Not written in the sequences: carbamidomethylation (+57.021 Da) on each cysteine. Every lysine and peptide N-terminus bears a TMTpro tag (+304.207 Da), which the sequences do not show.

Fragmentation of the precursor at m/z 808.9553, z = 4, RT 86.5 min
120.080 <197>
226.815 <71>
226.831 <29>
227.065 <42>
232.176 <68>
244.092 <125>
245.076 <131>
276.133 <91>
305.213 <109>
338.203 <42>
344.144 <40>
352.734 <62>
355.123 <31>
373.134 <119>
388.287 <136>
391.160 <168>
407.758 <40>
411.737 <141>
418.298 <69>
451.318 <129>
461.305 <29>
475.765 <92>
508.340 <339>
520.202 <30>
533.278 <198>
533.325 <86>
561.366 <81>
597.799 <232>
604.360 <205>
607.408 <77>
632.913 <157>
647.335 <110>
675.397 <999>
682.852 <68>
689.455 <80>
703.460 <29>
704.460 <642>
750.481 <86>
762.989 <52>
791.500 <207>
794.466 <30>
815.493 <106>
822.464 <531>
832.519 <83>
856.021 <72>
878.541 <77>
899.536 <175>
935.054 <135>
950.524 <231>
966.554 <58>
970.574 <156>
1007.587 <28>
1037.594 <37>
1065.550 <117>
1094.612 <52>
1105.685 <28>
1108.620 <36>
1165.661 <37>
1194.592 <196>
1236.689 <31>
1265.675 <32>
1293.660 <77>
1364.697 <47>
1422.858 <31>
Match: IDAAFQDEVAASEGFLKQPVGK
Reliability: 0.99
Monoisotopic mass: 3231.7961 Da | Error: -1.2 ppm | Bond coverage: 21 of 21 | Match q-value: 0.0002 | Neutral mass: 3231.792 Da | Residues the ladder does not order: none
Ions assigned:
675.397: b(4)
704.460: y(4)
822.464: b(5)
508.340: y(2)
950.524: b(6)
791.500: y(9)(2+)
604.360: b(3)
120.080: imm F
1194.592: b(8)
899.536: y(11)(2+)
391.160: internal FQD
632.913: y(6)(2+)
970.574: y(13)(2+)
935.054: y(12)(2+)
245.076: internal DE
451.318: y(1)
244.092: internal QD
373.134: internal QDE
1065.550: b(7)
305.213: intact tag
815.493: y(5)-NH3
276.133: internal FQ
533.325: b(2)
750.481: internal GFLK
832.519: y(5)
561.366: internal KQ
689.455: y(7)(2+)
1293.660: b(9)
607.408: y(3)
856.021: y(10)(2+)
418.298: b(1)
352.734: y(4)(2+)
762.989: y(8)(2+)
1364.697: b(10)
227.065: internal DE-H2O
344.144: internal DEV
355.123: internal QDE-H2O
794.466: a(5)
520.202: internal FQDE

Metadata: Cleaved with trypsin. The spectra were recorded on Orbitrap Fusion Lumos.